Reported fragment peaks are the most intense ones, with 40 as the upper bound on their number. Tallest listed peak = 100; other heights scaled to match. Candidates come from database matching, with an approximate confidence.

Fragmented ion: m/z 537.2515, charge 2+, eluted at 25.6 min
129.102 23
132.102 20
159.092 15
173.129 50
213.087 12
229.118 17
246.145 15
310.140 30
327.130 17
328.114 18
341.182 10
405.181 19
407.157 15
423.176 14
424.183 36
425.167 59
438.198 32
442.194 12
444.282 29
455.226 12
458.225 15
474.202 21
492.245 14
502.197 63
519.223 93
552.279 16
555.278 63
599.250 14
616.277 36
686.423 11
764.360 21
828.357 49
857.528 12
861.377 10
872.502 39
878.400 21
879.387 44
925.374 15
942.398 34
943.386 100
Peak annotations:
m/z 132.10: y1
m/z 246.15: y2
m/z 458.23: y4
m/z 555.28: y5
m/z 405.18: b3
m/z 519.22: b4
m/z 616.28: b5
m/z 828.36: b7
m/z 942.40: b8
m/z 229.12: y2-NH3
m/z 341.18: b3-CH4SO
m/z 455.23: b4-CH4SO
m/z 502.20: b4-NH3
m/z 552.28: b5-CH4SO
m/z 599.25: b5-NH3
m/z 764.36: b7-CH4SO
m/z 878.40: b8-CH4SO
m/z 925.37: b8-NH3
m/z 310.14: internal PPD
m/z 327.13: internal PDN
m/z 424.18: internal NPPD
Rank 1: KEM(ox)NPPDNI (confidence 0.99)
Modifications: oxidation on M3
Monoisotopic mass: 1072.4859 Da
Precursor error: +2.4 ppm
Intensity explained: 54%
Bond coverage: 5 of 8
Taxon: Homo sapiens
Neutral mass: 1072.488 Da

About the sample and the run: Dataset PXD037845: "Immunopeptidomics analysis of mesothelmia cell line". organism=Homo sapiens. The analysis was done without digesting the sample with a protease. The experiment used Orbitrap Fusion as its mass spectrometer.